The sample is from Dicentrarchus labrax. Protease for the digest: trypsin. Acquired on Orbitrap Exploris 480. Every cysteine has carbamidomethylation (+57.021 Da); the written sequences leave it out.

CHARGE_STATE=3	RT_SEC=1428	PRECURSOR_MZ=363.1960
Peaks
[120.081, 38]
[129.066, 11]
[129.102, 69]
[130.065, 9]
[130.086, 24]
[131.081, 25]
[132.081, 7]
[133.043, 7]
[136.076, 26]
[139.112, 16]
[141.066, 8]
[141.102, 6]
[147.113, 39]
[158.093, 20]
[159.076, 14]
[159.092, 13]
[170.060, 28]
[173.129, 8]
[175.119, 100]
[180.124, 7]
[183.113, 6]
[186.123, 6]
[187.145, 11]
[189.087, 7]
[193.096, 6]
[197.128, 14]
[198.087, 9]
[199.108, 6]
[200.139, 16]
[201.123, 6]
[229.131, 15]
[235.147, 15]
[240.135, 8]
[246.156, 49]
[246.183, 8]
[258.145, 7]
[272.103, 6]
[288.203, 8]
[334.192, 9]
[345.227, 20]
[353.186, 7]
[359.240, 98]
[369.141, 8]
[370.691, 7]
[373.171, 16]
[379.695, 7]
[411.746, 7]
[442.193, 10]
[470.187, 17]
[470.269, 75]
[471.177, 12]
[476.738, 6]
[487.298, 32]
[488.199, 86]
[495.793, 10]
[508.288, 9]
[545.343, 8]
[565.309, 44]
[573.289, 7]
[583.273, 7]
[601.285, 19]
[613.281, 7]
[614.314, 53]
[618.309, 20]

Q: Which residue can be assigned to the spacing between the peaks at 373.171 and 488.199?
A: Between the peaks lies a gap of 115.028, matching asparagine (N) with deamidation, for which the residue mass is 115.027.

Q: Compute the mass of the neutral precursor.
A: Applying (m/z − 1.00728) × 3 yields 1086.566 Da.

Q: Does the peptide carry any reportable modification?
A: Affirmative: deamidation on N4.

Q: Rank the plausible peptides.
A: KEDN(deam)LQLAR
Assignment confidence: firm, 99%

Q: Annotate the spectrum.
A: 158.093 y(1)-NH3 | 175.119 y(1) | 180.124 y(3)++ | 229.131 y(2)-NH3 | 240.135 b(2)-H2O | 246.156 y(2) | 258.145 b(2) | 359.240 y(3) | 373.171 b(3) | 470.187 b(4)-H2O | 470.269 y(4)-NH3 | 471.177 b(4)-NH3 | 487.298 y(4) | 488.199 b(4) | 573.289 a(5) | 583.273 b(5)-H2O | 601.285 b(5)

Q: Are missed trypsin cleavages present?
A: Yes, 1; the enzyme did not cut after K1.

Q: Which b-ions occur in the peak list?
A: b2, b3, b4 and b5.